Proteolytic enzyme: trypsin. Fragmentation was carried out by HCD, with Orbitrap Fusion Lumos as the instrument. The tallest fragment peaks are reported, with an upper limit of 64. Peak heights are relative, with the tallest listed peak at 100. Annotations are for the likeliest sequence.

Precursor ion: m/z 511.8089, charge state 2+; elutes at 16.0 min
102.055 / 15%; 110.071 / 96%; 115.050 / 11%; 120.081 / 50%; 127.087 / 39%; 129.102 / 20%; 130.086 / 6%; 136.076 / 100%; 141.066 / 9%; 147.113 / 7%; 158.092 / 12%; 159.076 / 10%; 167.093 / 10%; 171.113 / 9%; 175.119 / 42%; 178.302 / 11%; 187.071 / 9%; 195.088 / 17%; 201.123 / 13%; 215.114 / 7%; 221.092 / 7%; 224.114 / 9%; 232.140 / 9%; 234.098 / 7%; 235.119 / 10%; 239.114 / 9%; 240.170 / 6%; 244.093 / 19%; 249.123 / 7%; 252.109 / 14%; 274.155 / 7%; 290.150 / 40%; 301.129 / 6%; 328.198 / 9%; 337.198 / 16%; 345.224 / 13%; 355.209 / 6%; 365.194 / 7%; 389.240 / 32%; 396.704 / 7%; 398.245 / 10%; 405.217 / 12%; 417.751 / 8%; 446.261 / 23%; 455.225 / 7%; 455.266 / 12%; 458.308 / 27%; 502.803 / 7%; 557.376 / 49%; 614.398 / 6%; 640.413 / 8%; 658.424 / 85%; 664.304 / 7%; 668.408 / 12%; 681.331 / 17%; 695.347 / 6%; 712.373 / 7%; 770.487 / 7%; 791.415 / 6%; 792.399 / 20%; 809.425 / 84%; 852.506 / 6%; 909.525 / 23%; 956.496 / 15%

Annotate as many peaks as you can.
147.11 [y1 +K], 389.24 [y3 +EL], 658.42 [y5 +IR], 398.25 [y6^2 +H], 365.19 [b3 +NLH], 129.10 [y1-H2O], 130.09 [y1-NH3], 640.41 [y5-H2O], 337.20 [a3], 502.80 [p-H2O^2], 102.06 [imm E], 110.07 [imm H]

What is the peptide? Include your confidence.
NLHIRELK
Posterior probability: 0.85

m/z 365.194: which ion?
For m/z 365.194, the assignment is b3: the first 3 residues (NLH), charge 1+.